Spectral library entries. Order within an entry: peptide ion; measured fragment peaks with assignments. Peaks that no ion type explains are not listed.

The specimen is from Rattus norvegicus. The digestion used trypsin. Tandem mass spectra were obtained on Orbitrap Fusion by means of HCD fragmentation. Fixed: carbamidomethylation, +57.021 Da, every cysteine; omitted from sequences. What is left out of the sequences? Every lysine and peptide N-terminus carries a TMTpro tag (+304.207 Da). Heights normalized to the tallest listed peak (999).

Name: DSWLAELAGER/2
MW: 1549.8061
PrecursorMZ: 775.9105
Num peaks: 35
158.0923 155 y1-NH3
159.0917 187 W immonium
175.1189 759 y1
185.1284 48 LA internal
187.0714 89 GE internal
201.0867 86 AE internal
243.1337 49 EL internal
258.1086 79 AGE internal
274.1184 90 SW internal
287.1351 55 y2-NH3
305.2140 361 cleaved tag
314.1707 89 LAE internal
344.1561 111 y3-NH3
361.1827 106 y3
392.2461 91 a1
415.1937 67 y4-NH3
420.2409 465 b1
432.2202 135 y4
507.2729 202 b2
545.3041 600 y5
665.3574 76 a3
674.3462 52 y6
675.3430 54 b3-H2O
693.3517 356 b3
745.3842 141 y7
778.4399 49 a4
806.4371 264 b4
858.4700 121 y8
877.4705 187 b5
1006.5159 258 b6
1044.5469 59 y9
1045.5468 62 y9 13C
1113.5649 63 y10-H2O
1119.5995 56 b7
1131.5779 999 y10
Est. probability: 99%